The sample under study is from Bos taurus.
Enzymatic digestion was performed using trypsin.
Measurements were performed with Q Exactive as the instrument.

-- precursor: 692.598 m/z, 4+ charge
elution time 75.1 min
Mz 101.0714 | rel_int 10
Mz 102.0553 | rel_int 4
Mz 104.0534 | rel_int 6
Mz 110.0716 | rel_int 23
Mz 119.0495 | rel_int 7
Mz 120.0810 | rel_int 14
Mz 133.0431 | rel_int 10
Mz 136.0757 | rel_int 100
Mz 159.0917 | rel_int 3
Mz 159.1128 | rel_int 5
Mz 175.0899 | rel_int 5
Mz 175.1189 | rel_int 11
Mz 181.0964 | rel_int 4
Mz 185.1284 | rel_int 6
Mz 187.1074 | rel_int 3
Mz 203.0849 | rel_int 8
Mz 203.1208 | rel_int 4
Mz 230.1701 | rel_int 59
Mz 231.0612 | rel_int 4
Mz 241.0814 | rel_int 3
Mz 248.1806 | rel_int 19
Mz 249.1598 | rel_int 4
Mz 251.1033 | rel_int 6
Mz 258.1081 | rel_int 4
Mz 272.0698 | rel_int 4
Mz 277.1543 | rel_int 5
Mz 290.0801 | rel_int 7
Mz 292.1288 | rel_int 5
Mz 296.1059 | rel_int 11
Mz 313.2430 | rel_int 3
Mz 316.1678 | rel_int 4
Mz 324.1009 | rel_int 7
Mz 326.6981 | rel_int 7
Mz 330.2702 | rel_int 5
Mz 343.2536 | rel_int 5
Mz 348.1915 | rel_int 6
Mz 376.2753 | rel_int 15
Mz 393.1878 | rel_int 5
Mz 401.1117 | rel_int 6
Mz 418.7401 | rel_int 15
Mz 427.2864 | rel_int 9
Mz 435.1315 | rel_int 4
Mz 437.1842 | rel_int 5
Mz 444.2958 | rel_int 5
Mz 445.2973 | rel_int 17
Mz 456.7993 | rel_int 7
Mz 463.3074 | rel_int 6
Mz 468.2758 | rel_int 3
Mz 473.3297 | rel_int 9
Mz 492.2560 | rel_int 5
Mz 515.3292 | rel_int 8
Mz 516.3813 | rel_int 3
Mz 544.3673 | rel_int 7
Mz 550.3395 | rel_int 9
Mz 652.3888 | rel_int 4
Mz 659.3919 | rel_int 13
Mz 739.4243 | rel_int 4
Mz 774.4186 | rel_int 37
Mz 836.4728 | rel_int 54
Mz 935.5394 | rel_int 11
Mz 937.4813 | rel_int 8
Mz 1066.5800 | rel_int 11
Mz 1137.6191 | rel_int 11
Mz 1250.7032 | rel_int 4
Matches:
#1 K[TMT6plex]SVDDYQEC[Carbamidomethyl]YLAMVPSHAVVAR 0.98
Modifications: a TMT 6/10/11-plex tag on K1 and carbamidomethylation on C9
Chemical formula: C118[13C]4H192N31[15N]O37S2
Intensity explained: 81%
Bond coverage: 15 of 21
Source protein: Serotransferrin (TF, Q29443)
Species: Bos taurus
Ion assignments: 101.07 -> immonium Q, 102.06 -> immonium E, 104.05 -> immonium M, 110.07 -> immonium H, 133.04 -> immonium C(cam), 136.08 -> immonium Y, 159.11 -> internal SV-CO, 175.09 -> internal AM-CO, 175.12 -> y1, 185.13 -> internal LA, 187.11 -> internal SV, 203.08 -> internal AM, 230.17 -> intact tag, 231.06 -> internal DD, 249.16 -> internal YL-CO, 258.11 -> internal QE, 272.07 -> internal EC[Carbamidomethyl]-H2O, 277.15 -> internal YL, 290.08 -> internal EC[Carbamidomethyl], 292.13 -> internal YQ, 296.11 -> internal C[Carbamidomethyl]Y-CO, 316.17 -> internal LAM, 324.10 -> internal C[Carbamidomethyl]Y, 326.70 -> y6++, 330.27 -> a1, 348.19 -> internal YLA, 393.19 -> internal PSHA, 418.74 -> y8++, 427.29 -> b2-H2O, 437.18 -> internal C[Carbamidomethyl]YL, 444.30 -> y4, 445.30 -> b2, 468.28 -> y9++, 492.26 -> internal PSHAV, 515.33 -> y5, 544.37 -> b3, 652.39 -> y6, 659.39 -> b4, 739.42 -> y7, 774.42 -> b5, 836.47 -> y8, 935.54 -> y9, 937.48 -> b6, 1066.58 -> y10, 1137.62 -> y11, 1250.70 -> y12